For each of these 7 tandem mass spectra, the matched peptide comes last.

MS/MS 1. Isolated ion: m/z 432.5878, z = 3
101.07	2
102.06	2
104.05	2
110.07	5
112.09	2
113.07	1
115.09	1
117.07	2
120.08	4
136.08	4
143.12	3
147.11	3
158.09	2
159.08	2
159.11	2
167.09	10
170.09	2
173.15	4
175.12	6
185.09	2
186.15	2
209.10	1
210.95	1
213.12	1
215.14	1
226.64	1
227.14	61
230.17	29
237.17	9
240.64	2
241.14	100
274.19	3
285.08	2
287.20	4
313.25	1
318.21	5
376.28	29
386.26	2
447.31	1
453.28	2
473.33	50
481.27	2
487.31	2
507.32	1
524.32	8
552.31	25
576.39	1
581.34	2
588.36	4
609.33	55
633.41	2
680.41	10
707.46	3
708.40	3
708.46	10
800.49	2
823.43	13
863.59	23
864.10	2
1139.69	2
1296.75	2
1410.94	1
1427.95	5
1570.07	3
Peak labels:
376.28: y1+ +K[TMT6plex]
473.33: y2+ +P
237.17: y2++
588.36: y3+ +D
287.20: b1+ +[TMT6plex]-G
481.27: b3+ +GH
241.14: b3++
708.40: b5+ +NI
823.43: b6+ +D
453.28: a3+
680.41: a5+
110.07: Imm-H
230.17: whole tag
Best match: [TMT6plex]-GGHNIDPK[TMT6plex] [fairly confident]
Mods: a TMT 6/10/11-plex tag on the N-terminus and a TMT 6/10/11-plex tag on K8
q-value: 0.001
From protein: AMP-dependent ligase (CNECB9_2540005, A0A1K0IFQ8)
Observed mass: 1294.742 Da
Order not fixed by the main ion series: G2-H3, N4-I5

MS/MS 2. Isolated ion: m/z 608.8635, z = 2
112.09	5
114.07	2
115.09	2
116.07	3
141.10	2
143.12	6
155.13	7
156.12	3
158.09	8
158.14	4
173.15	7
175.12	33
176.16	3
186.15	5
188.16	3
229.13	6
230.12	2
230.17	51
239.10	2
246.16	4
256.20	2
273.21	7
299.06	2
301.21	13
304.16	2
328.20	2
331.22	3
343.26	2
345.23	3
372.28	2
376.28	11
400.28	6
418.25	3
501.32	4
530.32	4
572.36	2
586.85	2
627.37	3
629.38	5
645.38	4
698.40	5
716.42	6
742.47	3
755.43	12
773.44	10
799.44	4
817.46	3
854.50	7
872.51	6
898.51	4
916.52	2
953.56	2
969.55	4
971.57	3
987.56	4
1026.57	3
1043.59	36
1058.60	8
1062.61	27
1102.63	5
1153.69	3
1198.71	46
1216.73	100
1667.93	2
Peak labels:
175.12: y1+ +R
246.16: y2+ +A
331.22: b1+ +[TMT6plex]-T
530.32: b3+ +QA
629.38: b4+ +V
742.47: b5+ +I
971.57: b7+ +TQ
158.09: y1-NH3+
229.13: y2-NH3+
953.56: b7-H2O+
1216.73: precursor+
112.09: Imm-R-NH3
230.17: whole tag
Best match: [TMT6plex]-TQAVITQAR [fairly confident]
Mods: a TMT 6/10/11-plex tag on the N-terminus
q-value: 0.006
From protein: DUF541 domain-containing protein (H16_A2977, Q0K7G8)
Observed mass: 1215.712 Da
Order not fixed by the main ion series: Q2-A3, T6-Q7

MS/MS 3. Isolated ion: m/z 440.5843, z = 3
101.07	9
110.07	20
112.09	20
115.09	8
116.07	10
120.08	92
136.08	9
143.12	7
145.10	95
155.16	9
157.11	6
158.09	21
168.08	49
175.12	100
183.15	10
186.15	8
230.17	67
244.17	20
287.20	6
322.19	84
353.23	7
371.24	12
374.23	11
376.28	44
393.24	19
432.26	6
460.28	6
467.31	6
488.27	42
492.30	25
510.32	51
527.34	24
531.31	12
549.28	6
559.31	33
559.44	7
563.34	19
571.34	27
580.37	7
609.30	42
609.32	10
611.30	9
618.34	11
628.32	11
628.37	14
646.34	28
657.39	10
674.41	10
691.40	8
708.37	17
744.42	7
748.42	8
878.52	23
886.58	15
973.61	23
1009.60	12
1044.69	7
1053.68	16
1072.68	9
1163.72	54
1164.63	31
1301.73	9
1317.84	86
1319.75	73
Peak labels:
175.12: y1+ +R
527.34: y4+ +PVR
674.41: y5+ +F
287.20: b1+ +[TMT6plex]-G
374.23: b2+ +S
488.27: b3+ +N
559.31: b4+ +A
646.34: b5+ +S
157.11: y1-H2O+
158.09: y1-NH3+
510.32: y4-NH3+
657.39: y5-NH3+
744.42: y6-NH3+
460.28: a3+
531.31: a4+
618.34: a5+
1319.75: precursor+
353.23: int PVR
112.09: Imm-R-NH3
120.08: Imm-F
230.17: whole tag
Best match: [TMT6plex]-GSNASFPVRR [confident]
Mods: a TMT 6/10/11-plex tag on the N-terminus
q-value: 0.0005
From protein: FAA hydrolase family protein (H16_A0361, Q0KEQ9)
Observed mass: 1318.731 Da
Order not fixed by the main ion series: P7-R9

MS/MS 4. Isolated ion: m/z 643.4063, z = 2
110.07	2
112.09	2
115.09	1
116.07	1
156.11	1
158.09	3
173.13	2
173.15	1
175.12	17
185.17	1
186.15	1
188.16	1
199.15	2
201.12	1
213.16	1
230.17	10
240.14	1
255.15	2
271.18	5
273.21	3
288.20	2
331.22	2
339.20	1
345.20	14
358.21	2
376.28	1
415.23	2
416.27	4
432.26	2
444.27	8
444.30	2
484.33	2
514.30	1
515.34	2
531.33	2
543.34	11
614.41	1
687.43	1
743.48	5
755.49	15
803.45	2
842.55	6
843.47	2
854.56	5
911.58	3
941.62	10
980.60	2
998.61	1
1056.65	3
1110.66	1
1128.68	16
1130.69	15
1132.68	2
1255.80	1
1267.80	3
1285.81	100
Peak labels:
175.12: y1+ +R
288.20: y2+ +L
432.26: y4+ +GS
531.33: y5+ +V
743.48: y7+ +VL
842.55: y8+ +V
941.62: y9+ +V
345.20: b1+ +[TMT6plex]-D
444.27: b2+ +V
543.34: b3+ +V
755.49: b5+ +VL
854.56: b6+ +V
911.58: b7+ +G
998.61: b8+ +S
158.09: y1-NH3+
271.18: y2-NH3+
358.21: y3-NH3+
415.23: y4-NH3+
514.30: y5-NH3+
980.60: b8-H2O+
416.27: a2+
515.34: a3+
1285.81: precursor+
112.09: Imm-R-NH3
230.17: whole tag
Best match: [TMT6plex]-DVVVLVGSLR [confident]
Mods: a TMT 6/10/11-plex tag on the N-terminus
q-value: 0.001
From protein: Acyl carrier protein phosphodiesterase (H16_A2290, Q0K9D5)
Observed mass: 1284.798 Da
Order not fixed by the main ion series: V4-L5

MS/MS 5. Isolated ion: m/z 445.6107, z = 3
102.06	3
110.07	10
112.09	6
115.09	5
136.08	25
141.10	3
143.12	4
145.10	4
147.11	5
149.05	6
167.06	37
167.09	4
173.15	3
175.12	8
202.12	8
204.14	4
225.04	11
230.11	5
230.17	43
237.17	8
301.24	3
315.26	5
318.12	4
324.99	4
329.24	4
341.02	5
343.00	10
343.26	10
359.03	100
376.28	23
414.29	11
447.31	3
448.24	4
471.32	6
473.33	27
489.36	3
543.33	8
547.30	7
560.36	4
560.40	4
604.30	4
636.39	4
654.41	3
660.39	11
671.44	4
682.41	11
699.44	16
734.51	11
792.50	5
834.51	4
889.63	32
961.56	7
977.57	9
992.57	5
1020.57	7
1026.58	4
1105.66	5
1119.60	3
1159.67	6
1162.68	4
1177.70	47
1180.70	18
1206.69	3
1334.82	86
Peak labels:
376.28: y1+ +K[TMT6plex]
473.33: y2+ +P
237.17: y2++
636.39: y3+ +Y
792.50: y4+ +R
992.57: y6+ +AE
343.26: b1+ +[TMT6plex]-I
414.29: b2+ +A
543.33: b3+ +E
699.44: b4+ +R
682.41: b4-NH3+
315.26: a1+
671.44: a4+
1334.82: precursor+
102.06: Imm-E
112.09: Imm-R-NH3
136.08: Imm-Y
230.17: whole tag
Best match: [TMT6plex]-IAERYPK[TMT6plex] [confident]
Mods: a TMT 6/10/11-plex tag on the N-terminus and a TMT 6/10/11-plex tag on K7
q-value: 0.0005
From protein: DUF3106 domain-containing protein (H16_A1032, Q0KCU7)
Observed mass: 1333.810 Da
Order not fixed by the main ion series: none

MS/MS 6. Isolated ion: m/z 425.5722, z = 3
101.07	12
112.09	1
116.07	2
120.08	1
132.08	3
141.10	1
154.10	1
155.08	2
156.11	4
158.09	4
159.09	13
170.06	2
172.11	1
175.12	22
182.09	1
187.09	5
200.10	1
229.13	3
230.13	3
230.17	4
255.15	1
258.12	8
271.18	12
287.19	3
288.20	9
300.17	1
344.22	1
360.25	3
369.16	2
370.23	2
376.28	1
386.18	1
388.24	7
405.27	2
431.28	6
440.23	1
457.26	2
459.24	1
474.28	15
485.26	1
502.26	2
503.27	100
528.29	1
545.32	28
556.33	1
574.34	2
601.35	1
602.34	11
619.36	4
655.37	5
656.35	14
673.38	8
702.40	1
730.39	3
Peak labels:
175.12: y1+ +R
288.20: y2+ +I
474.28: y3+ +W
545.32: y4+ +A
673.38: y5+ +Q
287.19: b1+ +[TMT6plex]-G
388.24: b2+ +T
503.27: b3+ +D
602.34: b4+ +V
730.39: b5+ +Q
158.09: y1-NH3+
271.18: y2-NH3+
457.26: y3-NH3+
229.13: y3-NH3++
528.29: y4-NH3+
656.35: y5-NH3+
370.23: b2-H2O+
485.26: b3-H2O+
360.25: a2+
574.34: a4+
702.40: a5+
172.11: int QA-CO
200.10: int QA
230.13: int AW-CO
258.12: int AW
300.17: int WI
386.18: int QAW
101.07: Imm-Q
112.09: Imm-R-NH3
159.09: Imm-W
230.17: whole tag
Best match: [TMT6plex]-GTDVQAWIR [confident]
Mods: a TMT 6/10/11-plex tag on the N-terminus
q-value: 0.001
From protein: Lysozyme C (LYZ, P00698)
Observed mass: 1273.695 Da
Order not fixed by the main ion series: none

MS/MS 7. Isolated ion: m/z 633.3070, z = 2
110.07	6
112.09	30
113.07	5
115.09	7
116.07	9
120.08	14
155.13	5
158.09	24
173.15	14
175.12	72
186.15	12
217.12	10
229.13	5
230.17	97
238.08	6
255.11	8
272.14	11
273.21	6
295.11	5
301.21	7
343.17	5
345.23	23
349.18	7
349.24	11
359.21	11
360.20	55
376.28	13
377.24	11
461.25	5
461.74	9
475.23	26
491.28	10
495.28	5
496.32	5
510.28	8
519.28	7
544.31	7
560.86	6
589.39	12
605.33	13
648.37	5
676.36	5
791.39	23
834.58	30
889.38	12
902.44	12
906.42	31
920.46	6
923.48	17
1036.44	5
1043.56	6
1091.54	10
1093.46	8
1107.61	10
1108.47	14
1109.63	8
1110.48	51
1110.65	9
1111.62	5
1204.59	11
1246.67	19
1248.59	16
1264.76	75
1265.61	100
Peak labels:
175.12: y1+ +R
360.20: y3+ +AN
475.23: y4+ +D
889.38: y8+
377.24: b1+ +[TMT6plex]-F
491.28: b2+ +N
605.33: b3+ +N
676.36: b4+ +A
791.39: b5+ +D
906.42: b6+ +D
158.09: y1-NH3+
272.14: y2-NH3+
343.17: y3-NH3+
349.24: a1+
648.37: a4+
1265.61: precursor+
112.09: Imm-R-NH3
120.08: Imm-F
230.17: whole tag
Best match: [TMT6plex]-FNNADDANR [confident]
Mods: a TMT 6/10/11-plex tag on the N-terminus
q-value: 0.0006
From protein: Protein translocase subunit SecD (secD, Q0K731)
Observed mass: 1264.599 Da
Order not fixed by the main ion series: A7-N8

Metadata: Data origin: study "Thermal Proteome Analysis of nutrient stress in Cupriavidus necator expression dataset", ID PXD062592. In terms of species, the sample is from Cupriavidus necator H16. Proteins were cut into peptides with trypsin. Tandem mass spectra were obtained on Q Exactive. Fragments with a clear isotope pattern were recalculated as singly charged ions.